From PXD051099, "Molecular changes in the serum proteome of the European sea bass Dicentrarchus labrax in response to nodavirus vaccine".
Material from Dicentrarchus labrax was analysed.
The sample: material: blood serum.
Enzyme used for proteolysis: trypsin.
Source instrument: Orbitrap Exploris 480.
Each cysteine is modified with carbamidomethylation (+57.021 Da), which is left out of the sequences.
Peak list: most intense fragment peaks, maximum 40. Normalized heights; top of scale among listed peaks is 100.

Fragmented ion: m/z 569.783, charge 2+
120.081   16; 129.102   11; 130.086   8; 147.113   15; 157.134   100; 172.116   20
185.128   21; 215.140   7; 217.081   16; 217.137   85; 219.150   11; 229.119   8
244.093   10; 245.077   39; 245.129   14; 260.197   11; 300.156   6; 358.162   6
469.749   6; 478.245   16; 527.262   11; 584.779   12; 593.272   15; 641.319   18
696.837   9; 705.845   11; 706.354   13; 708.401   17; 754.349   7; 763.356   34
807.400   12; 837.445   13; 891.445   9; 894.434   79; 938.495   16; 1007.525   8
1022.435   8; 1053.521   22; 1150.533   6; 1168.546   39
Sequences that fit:
1) MISTLDAMTR (secure)
Formula: C46H83N13O16S2; Calculated mass: 1137.5522 Da; Intensity explained: 31%; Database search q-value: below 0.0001; Protein match: Serpin peptidase inhibitor, clade A (alpha-1 antiproteinase, antitrypsin), member 10b (serpina10b, A0A8C4EM21); Residues: 205-214; Taxon: Dicentrarchus labrax; Neutral mass: 1137.551 Da
Assigned peaks:
a2: 217.137
b2: 245.129
y4: 478.245
y5: 593.272
y6: 706.354
y7: 807.400
y8: 894.434
y9: 1007.525
Further peaks fit a co-eluting peptide: ALDQLDDTEYRELK (3+), giving y1 147.113, b2 185.128, y2 260.197, b3 300.156, y5 708.401, y6 837.445, y7 938.495, y8 1053.521, y9 1168.546